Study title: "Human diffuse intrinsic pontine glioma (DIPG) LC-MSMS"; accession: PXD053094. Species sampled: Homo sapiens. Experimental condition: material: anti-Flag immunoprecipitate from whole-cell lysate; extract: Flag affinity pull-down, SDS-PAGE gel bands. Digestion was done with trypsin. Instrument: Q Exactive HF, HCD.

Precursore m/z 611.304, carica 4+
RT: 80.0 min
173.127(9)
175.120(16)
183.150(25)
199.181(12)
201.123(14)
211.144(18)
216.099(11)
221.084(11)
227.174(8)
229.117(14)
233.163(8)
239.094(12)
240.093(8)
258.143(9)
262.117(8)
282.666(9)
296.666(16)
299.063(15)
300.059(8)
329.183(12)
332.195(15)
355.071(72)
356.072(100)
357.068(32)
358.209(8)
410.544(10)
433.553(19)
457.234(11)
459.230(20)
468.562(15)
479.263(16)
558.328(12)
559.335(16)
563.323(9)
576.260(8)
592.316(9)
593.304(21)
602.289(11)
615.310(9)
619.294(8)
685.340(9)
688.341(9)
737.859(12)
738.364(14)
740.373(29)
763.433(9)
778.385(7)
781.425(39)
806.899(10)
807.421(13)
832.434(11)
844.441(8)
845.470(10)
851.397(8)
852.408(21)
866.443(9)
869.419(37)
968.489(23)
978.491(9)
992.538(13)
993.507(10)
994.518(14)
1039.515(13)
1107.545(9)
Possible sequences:
1) PLFPHVLC[+71.0371]HNC[+71.0371]AVEFNFGQK - secure, 99%
PTMs: propionamide on C8 and propionamide on C11
Elemental formula: C112H164N30O28S2
Calculated mass: 2441.1773 Da
Backbone bonds with an ion: 11 of 19
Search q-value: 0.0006
Species: Homo sapiens
Observed mass: 2441.187 Da
Peaks accounted for:
- a2, 183.150
- b2, 211.144
- y2-NH3, 258.143
- b5²⁺, 296.666
- y3, 332.195
- b3, 358.209
- b10³⁺, 410.544
- b11³⁺, 468.562
- y4, 479.263
- b5, 592.316
- y5, 593.304
- b10²⁺, 615.310
- b12²⁺, 737.859
- b12²⁺ iso1, 738.364
- y6, 740.373
- b13-H2O²⁺, 778.385
- y7-H2O, 851.397
- y7, 869.419
- y8, 968.489
- y9, 1039.515